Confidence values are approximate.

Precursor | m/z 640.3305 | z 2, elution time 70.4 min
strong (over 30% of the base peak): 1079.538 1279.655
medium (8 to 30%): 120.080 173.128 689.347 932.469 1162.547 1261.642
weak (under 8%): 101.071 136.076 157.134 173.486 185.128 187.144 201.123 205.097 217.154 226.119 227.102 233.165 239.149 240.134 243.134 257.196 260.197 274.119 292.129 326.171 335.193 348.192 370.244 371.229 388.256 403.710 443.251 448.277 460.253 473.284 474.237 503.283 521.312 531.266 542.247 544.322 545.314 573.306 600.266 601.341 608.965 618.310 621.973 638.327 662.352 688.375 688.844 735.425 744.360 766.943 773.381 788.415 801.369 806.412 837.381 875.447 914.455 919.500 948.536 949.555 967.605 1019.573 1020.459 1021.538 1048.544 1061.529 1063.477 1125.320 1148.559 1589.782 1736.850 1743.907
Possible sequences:
#1 SLFGSVADDQKL, 99%
Modified residues: none
Molecular formula: C56H90N14O20
Calculated mass: 1278.6456 Da
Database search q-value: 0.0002
Measured neutral mass: 1278.646 Da
Residues the ladder does not order: S1-L2
Annotation: imm. Q 101.071 | imm. F 120.080 | a2+ 173.128 | b2+ 201.123 | y2+ 260.197 | int(FGS-H2O) 274.119 | int(FGS) 292.129 | b3+ 348.192 | y3-H2O+ 370.244 | y3-NH3+ 371.229 | y3+ 388.256 | b5-H2O+ 474.237 | y4+ 503.283 | y10-H2O++ 531.266 | b6-H2O+ 573.306 | y5+ 618.310 | b7+ 662.352 | y6+ 689.347 | y7+ 788.415 | y8+ 875.447 | y9-H2O+ 914.455 | y9+ 932.469 | b10+ 1020.459 | y10-H2O+ 1061.529 | y10+ 1079.538 | b11+ 1148.559 | precursor+ 1279.655
Probable co-eluting peptide: FLANVSTVLTSK (2+), giving y3+ 335.193 | y4+ 448.277 | y7+ 735.425 | y9+ 948.536 | y10+ 1019.573

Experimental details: The sample was obtained from Homo sapiens. The peptides went into the measurement without being digested by a protease. Instrument: Orbitrap Fusion.